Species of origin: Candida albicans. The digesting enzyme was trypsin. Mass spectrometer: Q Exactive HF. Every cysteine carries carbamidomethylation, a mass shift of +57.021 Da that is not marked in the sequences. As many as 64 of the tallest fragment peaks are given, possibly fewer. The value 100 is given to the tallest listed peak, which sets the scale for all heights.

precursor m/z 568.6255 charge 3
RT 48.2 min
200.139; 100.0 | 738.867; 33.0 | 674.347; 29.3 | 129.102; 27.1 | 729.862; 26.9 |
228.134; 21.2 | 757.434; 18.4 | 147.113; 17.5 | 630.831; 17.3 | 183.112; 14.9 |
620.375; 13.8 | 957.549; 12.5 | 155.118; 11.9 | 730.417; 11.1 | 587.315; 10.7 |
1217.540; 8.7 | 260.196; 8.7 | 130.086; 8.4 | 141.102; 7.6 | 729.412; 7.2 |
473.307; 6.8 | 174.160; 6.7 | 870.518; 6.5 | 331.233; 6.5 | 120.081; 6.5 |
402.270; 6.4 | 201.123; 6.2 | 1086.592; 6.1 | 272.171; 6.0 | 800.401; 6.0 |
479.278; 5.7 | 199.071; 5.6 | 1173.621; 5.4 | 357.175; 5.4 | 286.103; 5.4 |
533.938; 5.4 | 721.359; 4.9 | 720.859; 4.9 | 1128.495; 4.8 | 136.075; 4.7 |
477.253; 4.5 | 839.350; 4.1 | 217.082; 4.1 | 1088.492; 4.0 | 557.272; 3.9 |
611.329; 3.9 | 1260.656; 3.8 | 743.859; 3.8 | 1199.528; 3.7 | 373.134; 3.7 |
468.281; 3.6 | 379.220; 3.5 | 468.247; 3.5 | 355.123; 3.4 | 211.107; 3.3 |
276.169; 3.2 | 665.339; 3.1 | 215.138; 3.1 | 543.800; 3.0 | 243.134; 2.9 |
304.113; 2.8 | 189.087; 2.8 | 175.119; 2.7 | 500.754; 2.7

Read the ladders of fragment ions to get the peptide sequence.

The precursor at m/z 568.6255 with charge 3+ has a neutral mass of 1702.855 Da.

y series, read from the C-terminus, starting from water plus a proton (19.018):
y1 147.113: +128.095 = K
y2 260.196: +113.083 = L/I
y3 331.233: +71.037 = A
y4 402.270: +71.037 = A
y5 473.307: +71.037 = A
y6 620.375: +147.068 = F
y7 757.434: +137.059 = H
y8 870.518: +113.084 = L/I
y9 957.549: +87.031 = S
y10 1086.592: +129.043 = E
y11 1173.621: +87.029 = S
y12 1260.656: +87.035 = S
From the last y ion to the whole peptide (MH+): 443.21 = an open gap

b series read N-terminus first; origin at a proton (1.007):
b2 228.134: +227.127 = a gap that may be A + R, or L/I + N, or Q + V (this step gives no order)
b3 357.175: +129.041 = E

b 357.175 plus y 1260.656 differs from the neutral mass plus two protons by 87.04 = S

That gives [gap 227.127]ESSSESLHFAAALK; these steps do not settle the rest. L stands for leucine or isoleucine, which have the same mass.

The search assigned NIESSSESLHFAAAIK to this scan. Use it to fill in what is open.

NI accounts for the 227.127 gap (calc. 227.127).
The peptide's calculated mass is 1702.853 Da.

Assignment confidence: 0.99
Fragment assignments: 147.11 is y1; 260.20 is y2; 331.23 is y3; 402.27 is y4; 473.31 is y5; 620.38 is y6; 757.43 is y7; 379.22 is y7²⁺; 870.52 is y8; 957.55 is y9; 479.28 is y9²⁺; 1086.59 is y10; 543.80 is y10²⁺; 1173.62 is y11; 587.32 is y11²⁺; 1260.66 is y12; 630.83 is y12²⁺; 674.35 is y13²⁺; 738.87 is y14²⁺; 228.13 is b2; 357.18 is b3; 129.10 is y1-H2O; 130.09 is y1-NH3; 665.34 is y13-H2O²⁺; 729.86 is y14-H2O²⁺; 211.11 is b2-NH3; 200.14 is a2; 183.11 is int SL-H2O; 189.09 is int ES-CO; 199.07 is int ES-H2O; 201.12 is int SL; 215.14 is int IE-CO; 217.08 is int ES; 243.13 is int IE; 286.10 is int ESS-H2O; 304.11 is int ESS; 120.08 is imm. F